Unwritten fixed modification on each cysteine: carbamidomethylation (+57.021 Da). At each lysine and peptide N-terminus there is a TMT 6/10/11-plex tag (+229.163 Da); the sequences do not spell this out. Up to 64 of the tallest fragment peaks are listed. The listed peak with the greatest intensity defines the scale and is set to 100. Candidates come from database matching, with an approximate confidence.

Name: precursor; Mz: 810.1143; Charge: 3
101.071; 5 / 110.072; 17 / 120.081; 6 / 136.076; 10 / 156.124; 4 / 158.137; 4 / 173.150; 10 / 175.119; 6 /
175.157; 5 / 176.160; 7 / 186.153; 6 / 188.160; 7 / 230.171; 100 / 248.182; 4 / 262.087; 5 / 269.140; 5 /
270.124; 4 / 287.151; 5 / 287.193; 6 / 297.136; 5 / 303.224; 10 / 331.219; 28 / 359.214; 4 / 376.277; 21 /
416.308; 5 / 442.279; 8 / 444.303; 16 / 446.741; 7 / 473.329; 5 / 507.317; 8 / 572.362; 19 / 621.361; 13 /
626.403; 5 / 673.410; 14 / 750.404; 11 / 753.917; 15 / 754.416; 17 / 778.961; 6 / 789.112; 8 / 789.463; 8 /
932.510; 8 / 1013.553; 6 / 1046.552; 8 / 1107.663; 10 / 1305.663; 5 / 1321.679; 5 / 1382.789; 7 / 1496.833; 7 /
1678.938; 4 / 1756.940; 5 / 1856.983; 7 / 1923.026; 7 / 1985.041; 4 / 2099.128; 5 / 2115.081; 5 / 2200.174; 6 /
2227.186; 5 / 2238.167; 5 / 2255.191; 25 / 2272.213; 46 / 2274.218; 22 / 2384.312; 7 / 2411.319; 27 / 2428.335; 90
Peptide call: TLQTMQNFQKENMK
Conf.: near certain, 99%
Modifications: only the fixed ones | Chemical formula: C97[13C]12H181N24[15N]3O30S2 | Monoisotopic mass: 2427.3223 Da | Protein: Charged multivesicular body protein 2b (CHMP2B, Q9UQN3) | Measured neutral mass: 2427.321 Da | Residues whose order the peaks leave open: M5-Q6, F8-Q9
Fragment assignments: 101.071 = imm. Q; 120.081 = imm. F; 230.171 = whole tag; 303.224 = a1; 331.219 = b1; 376.277 = y1; 416.308 = a2; 444.303 = b2; 507.317 = y2; 572.362 = b3; 621.361 = y3; 673.410 = b4; 750.404 = y4; 932.510 = b6; 1046.552 = b7; 1107.663 = y5; 1321.679 = b9; 1382.789 = y7; 1496.833 = y8; 1678.938 = b10; 1856.983 = y11; 1985.041 = y12; 2428.335 = prec

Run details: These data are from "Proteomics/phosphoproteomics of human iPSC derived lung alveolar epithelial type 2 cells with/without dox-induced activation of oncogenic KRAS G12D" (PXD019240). The sample was prepared from Homo sapiens. Experimental condition: strain: iPSC line with NKX2-1 GFP and SFTPC tdTomato reporters; material: iPSC-derived alveolar epithelial type 2 cells; genotype: doxycycline-inducible KRAS G12D in AAVS1; extract: whole proteome; tmt mix: doxycycline vs vehicle. The digest was prepared with trypsin. These spectra were measured on Q Exactive HF-X. Note that fragments of known charge are reported as if singly charged.